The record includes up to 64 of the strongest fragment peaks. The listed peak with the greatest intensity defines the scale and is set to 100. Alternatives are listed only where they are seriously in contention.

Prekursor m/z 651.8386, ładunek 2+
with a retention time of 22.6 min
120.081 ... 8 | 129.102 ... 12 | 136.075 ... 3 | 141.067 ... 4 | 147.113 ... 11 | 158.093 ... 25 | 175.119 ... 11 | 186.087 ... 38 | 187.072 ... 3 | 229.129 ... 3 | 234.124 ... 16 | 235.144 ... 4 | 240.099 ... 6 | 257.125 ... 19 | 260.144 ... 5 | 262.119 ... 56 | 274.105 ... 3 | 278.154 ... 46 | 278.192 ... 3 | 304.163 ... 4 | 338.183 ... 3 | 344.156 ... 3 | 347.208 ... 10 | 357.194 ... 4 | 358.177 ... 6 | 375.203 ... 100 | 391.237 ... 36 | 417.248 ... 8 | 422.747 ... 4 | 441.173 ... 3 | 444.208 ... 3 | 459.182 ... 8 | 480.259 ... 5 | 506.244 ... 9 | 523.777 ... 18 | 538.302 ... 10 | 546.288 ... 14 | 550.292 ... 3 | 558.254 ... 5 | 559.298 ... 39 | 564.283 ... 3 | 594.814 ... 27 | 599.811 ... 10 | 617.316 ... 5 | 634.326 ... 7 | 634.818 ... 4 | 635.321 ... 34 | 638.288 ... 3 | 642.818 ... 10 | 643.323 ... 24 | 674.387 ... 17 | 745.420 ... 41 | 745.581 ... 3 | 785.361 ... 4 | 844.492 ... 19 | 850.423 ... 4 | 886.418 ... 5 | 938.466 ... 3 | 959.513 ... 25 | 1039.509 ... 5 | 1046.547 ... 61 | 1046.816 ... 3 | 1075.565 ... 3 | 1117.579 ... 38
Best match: NAASDVAKEIER (confidence 0.99)
Elemental formula: C53H91N17O21
Error: +3.9 ppm
Explained intensity: 51%
Cleavages seen: 11 of 11
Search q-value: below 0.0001
Protein match: Carboxyl-terminal protease (Celly_0783, F0RCD8)
Position in protein: 381-392
Measured neutral mass: 1301.663 Da
Residues whose order the peaks leave open: none
Matched peaks:
y1: 175.12
y2: 304.16
y3: 417.25
y4: 546.29
y5: 674.39
y6: 745.42
y7: 844.49
y7++: 422.75
y8: 959.51
y8++: 480.26
y9: 1046.55
y9++: 523.78
y10: 1117.58
y10++: 559.30
y11++: 594.81
b2: 186.09
b3: 257.13
b4: 344.16
b5: 459.18
b6: 558.25
b9: 886.42
y10-H2O++: 550.29
b3-NH3: 240.10
b5-H2O: 441.17
a2: 158.09
a3: 229.13
precursor-NH3++: 643.32
ASD internal: 274.11

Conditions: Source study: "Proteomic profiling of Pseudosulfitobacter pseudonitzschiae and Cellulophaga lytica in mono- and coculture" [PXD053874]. Species listed for the study: Cellulophaga lytica and Pseudosulfitobacter pseudonitzschiae. Conditions of this sample: material: cells from agar colonies; medium: RMAR agar (1.2% agar). The peptides come from proteins digested with trypsin. The instrument in this experiment was Orbitrap Exploris 480; ions were fragmented by HCD.